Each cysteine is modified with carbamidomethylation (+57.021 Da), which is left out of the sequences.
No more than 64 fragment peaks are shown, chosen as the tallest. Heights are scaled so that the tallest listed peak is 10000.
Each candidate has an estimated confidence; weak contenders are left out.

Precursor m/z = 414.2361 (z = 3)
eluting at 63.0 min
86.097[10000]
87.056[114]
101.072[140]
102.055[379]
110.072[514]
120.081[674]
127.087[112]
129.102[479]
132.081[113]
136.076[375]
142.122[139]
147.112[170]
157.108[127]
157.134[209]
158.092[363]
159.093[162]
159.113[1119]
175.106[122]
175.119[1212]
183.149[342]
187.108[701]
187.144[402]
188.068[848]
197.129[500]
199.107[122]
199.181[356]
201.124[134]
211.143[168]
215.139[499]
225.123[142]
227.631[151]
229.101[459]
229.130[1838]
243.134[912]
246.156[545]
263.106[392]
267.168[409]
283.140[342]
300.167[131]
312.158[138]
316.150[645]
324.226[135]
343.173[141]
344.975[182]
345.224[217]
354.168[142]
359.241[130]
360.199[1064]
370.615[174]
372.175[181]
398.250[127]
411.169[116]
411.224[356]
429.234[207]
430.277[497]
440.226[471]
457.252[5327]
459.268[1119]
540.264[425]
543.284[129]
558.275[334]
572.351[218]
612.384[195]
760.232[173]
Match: SVELELLPGQR
Estimated probability: 99%
Elemental formula: C54H93N15O18 | Monoisotopic mass: 1239.6823 Da | Explained intensity: 72% | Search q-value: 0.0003 | Protein match: DNA-directed RNA polymerase subunit beta (rpoB, Q1D7U3) | Order not fixed by the main ion series: S1-V2, G9-Q10
Labelled peaks: y1 = 175.119 | y3 = 360.199 | y4 = 457.252 | y4^2 = 229.130 | b2 = 187.108 | b3 = 316.150 | b4 = 429.234 | b5 = 558.275 | y1-18 = 157.108 | y1-17 = 158.092 | y3-17 = 343.173 | y4-17 = 440.226 | b4-18 = 411.224 | b5-18 = 540.264 | a2 = 159.113 | internal LP-28 = 183.149 | internal LP = 211.143 | internal EL-28 = 215.139 | internal EL-18 = 225.123 | internal EL = 243.134 | internal PGQ = 283.140 | internal LLP = 324.226 | internal ELE-18 = 354.168 | internal ELE = 372.175 | imm. L/I = 86.097 | imm. Q = 101.072 | imm. E = 102.055

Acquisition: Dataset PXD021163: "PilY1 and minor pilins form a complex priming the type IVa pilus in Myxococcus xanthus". Biological source: Myxococcus xanthus DK 1622. Experimental condition: strain: DK1622 derivative. The protease here was trypsin. Instrument used: Q Exactive.